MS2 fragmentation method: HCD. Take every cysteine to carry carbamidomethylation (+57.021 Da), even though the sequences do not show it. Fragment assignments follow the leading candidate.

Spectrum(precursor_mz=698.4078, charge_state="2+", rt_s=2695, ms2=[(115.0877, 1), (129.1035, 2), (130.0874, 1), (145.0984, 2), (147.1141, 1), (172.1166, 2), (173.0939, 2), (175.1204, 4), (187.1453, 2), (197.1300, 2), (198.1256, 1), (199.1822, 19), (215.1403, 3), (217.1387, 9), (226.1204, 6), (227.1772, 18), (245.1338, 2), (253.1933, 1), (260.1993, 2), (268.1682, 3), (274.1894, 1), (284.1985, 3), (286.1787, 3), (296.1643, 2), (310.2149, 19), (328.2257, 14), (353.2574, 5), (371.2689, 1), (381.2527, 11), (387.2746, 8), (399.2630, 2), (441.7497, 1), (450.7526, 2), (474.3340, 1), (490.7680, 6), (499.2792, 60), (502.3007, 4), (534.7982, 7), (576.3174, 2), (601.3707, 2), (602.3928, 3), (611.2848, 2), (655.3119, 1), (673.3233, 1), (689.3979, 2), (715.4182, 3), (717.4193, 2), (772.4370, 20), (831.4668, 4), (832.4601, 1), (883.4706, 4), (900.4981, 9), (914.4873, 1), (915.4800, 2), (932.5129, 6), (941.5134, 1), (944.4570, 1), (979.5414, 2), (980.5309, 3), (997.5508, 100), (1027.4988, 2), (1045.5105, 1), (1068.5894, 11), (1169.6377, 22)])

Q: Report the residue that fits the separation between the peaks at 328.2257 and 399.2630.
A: That is a gap of 71.0373, so it matches alanine (A) (residue mass 71.0371).

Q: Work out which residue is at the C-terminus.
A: Arginine, i.e. R.

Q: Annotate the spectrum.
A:
ion	m/z
int(TA-CO)	145.0984
int(TA)	173.0939
y1	175.1204
int(LT-CO)	187.1453
int(LT-H2O)	197.1300
int(PQ-CO)	198.1256
a2	199.1822
int(LT)	215.1403
int(PQ)	226.1204
b2	227.1772
int(LTA-H2O)	268.1682
y2	274.1894
int(LTA)	286.1787
b3-H2O	310.2149
b3	328.2257
a4	371.2689
b4-H2O	381.2527
y3	387.2746
b4	399.2630
y8-H2O^2+	441.7497
y8^2+	450.7526
y9-NH3^2+	490.7680
y9^2+	499.2792
y4	502.3007
y10^2+	534.7982
y11-H2O^2+	576.3174
y5	601.3707
int(PQGNVD)	611.2848
parent-H2O^2+	689.3979
y6	715.4182
y7	772.4370
y8-NH3	883.4706
y8	900.4981
y9-H2O	979.5414
y9-NH3	980.5309
y9	997.5508
y10	1068.5894
y11	1169.6377

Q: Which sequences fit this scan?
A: LLTAPQGNVDLVR (high, 99%)

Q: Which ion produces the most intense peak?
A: Peak at m/z 997.5508, assigned y9: the last 9 residues (PQGNVDLVR), charge 1+.